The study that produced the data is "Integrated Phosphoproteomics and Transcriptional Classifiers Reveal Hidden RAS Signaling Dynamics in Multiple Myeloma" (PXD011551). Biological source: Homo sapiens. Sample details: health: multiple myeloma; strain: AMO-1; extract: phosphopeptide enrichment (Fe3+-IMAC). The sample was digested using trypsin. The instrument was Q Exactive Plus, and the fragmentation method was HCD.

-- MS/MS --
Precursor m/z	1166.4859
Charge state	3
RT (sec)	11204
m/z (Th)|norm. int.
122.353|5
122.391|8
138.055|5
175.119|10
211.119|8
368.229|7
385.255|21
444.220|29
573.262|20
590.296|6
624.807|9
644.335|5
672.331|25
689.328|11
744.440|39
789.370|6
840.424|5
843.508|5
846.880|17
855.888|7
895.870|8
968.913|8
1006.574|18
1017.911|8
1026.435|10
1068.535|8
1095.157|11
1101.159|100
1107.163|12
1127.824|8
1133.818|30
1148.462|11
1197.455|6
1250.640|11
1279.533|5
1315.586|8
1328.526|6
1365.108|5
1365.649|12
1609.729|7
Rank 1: ARTDEVPAGGS[Phospho]RS[Phospho]EAEDEDDEDYVPYVPLR
Assignment confidence: highly likely, 90%
Molecular formula: C140H215N39O62P2
Share of listed intensity explained: 51%
Bond coverage: 11 of 29
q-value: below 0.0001
Taxon: Homo sapiens
Residues the ladder does not order: A1-D4, P7-A8, G9-D17, E18-D20, E21-D22, P25-V27, P28-L29
Assignments:
- 175.119: y1
- 385.255: y3
- 744.440: y6
- 843.508: y7
- 1006.574: y8
- 1250.640: y10
- 1609.729: y13
- 444.220: b4
- 573.262: b5
- 672.331: b6
- 840.424: b8
- 368.229: y3-NH3
- 211.119: b2-NH3
- 590.296: b12-H3PO4²⁺
- 895.870: b17-H3PO4²⁺
- 1017.911: b19-H3PO4²⁺
- 1197.455: b22-H3PO4²⁺
- 1328.526: b24-H3PO4²⁺
- 644.335: a6
- 1133.818: precursor-H3PO4³⁺